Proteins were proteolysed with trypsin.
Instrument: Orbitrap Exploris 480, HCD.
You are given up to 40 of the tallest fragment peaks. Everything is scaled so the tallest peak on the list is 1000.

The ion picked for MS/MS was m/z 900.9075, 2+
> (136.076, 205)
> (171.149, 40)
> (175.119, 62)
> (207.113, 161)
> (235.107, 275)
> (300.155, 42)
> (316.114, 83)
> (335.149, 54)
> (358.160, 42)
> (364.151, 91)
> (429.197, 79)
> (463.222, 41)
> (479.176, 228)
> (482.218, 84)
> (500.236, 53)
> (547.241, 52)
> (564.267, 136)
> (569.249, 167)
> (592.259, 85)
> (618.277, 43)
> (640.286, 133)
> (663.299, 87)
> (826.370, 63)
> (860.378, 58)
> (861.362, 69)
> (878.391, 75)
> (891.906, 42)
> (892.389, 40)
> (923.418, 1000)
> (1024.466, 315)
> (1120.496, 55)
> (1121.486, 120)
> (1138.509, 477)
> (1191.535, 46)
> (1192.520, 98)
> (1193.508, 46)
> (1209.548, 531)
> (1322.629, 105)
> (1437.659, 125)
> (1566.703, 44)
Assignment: YAEDLANTPWASFC(cam)R (0.99)
Modified residues: carbamidomethylation on C14
Theoretical neutral mass: 1799.7937 Da
Precursor mass error: +3.7 ppm
Bond coverage: 13 of 14
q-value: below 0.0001
Stretches of unproven order: Y1-A2
Matched peaks:
> (136.076, 205) <imm Y>
> (171.149, 40) <unassigned>
> (175.119, 62) <y1>
> (207.113, 161) <a2>
> (235.107, 275) <b2>
> (300.155, 42) <int. DLA>
> (316.114, 83) <int. AED>
> (335.149, 54) <y2>
> (358.160, 42) <int. EDL>
> (364.151, 91) <b3>
> (429.197, 79) <int. AEDL>
> (463.222, 41) <unassigned>
> (479.176, 228) <b4>
> (482.218, 84) <y3>
> (500.236, 53) <unassigned>
> (547.241, 52) <unassigned>
> (564.267, 136) <a5>
> (569.249, 167) <y4>
> (592.259, 85) <b5>
> (618.277, 43) <unassigned>
> (640.286, 133) <y5>
> (663.299, 87) <b6>
> (826.370, 63) <y6>
> (860.378, 58) <b8-H2O>
> (861.362, 69) <b8-NH3>
> (878.391, 75) <b8>
> (891.906, 42) <p-H2O(2+)>
> (892.389, 40) <p-NH3(2+)>
> (923.418, 1000) <y7>
> (1024.466, 315) <y8>
> (1120.496, 55) <y9-H2O>
> (1121.486, 120) <y9-NH3>
> (1138.509, 477) <y9>
> (1191.535, 46) <y10-H2O>
> (1192.520, 98) <y10-NH3>
> (1193.508, 46) <unassigned>
> (1209.548, 531) <y10>
> (1322.629, 105) <y11>
> (1437.659, 125) <y12>
> (1566.703, 44) <y13>